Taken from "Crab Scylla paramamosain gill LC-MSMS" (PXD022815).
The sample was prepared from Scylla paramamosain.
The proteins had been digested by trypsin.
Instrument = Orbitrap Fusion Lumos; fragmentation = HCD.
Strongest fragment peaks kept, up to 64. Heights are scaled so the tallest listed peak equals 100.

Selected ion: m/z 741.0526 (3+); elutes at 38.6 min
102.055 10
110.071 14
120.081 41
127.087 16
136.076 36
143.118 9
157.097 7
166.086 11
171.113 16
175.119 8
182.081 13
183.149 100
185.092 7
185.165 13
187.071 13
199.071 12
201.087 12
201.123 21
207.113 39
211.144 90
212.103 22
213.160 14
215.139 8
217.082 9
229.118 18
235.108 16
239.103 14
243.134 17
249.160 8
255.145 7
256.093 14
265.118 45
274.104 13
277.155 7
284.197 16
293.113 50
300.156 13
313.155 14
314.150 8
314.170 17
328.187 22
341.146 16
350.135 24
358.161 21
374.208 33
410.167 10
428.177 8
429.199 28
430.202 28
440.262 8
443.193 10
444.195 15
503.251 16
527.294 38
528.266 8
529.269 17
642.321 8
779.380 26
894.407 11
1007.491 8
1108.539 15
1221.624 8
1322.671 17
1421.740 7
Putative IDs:
1. IPSSSSIQVTLTLDHDSPAPR (99%)
Chemical formula: C95H157N27O34; Theoretical neutral mass: 2220.1386 Da; Precursor mass error: -1.2 ppm; Intensity explained: 31%; Bond coverage: 12 of 20; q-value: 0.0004; From protein: Integrin alpha-2 domain-containing protein (O3P69_016477, A0AAW0TEJ4); Organism: Scylla paramamosain; Observed mass: 2220.136 Da; Residues the ladder does not order: I1-P2, S3-Q8, P18-P20
Peak assignments: 183.149: a2; 211.144: b2; 527.294: y5; 779.380: y7; 1322.671: y12; 1108.539: y10; 313.155: y6-NH3 2+; 110.071: imm. H; 894.407: y8; 440.262: y4; 1007.491: y9; 175.119: y1; 1221.624: y11; 642.321: y6; 1421.740: y13; 255.145: y2-NH3